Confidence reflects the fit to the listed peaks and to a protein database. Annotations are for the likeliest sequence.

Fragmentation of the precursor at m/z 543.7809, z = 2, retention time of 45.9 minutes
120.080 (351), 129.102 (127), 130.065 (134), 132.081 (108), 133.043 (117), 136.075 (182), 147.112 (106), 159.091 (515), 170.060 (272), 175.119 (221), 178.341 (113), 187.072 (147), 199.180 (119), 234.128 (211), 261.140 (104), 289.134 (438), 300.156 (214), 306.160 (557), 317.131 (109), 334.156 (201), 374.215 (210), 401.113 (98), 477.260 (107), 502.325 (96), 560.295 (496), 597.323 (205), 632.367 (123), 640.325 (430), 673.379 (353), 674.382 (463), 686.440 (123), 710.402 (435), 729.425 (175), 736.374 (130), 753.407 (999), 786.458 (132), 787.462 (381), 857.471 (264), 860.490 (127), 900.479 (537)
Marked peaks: 175.12 y1 +R | 306.16 y2 +M | 477.26 y3 +K[Carbamyl] | 640.33 y4 +Y | 753.41 y5 +L | 900.48 y6 +F | 334.16 b2 +WF | 289.13 y2-NH3 | 120.08 imm(F) | 136.08 imm(Y) | 159.09 imm(W)
Matches:
1. WFLYK[Carbamyl]MR - good
Formula: C53H75N13O10S
Theoretical neutral mass: 1085.5481 Da
Precursor error: -0.7 ppm
Intensity explained: 44%
Organism: Mus musculus
Order not fixed by the main ion series: none

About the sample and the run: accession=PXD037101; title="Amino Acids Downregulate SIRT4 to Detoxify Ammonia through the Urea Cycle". organism=Mus musculus. Conditions of this sample: material: liver; extract: carbamyl-lysine peptide immunoenrichment. Digested with trypsin. Instrument: Orbitrap Fusion Lumos; fragmentation: HCD.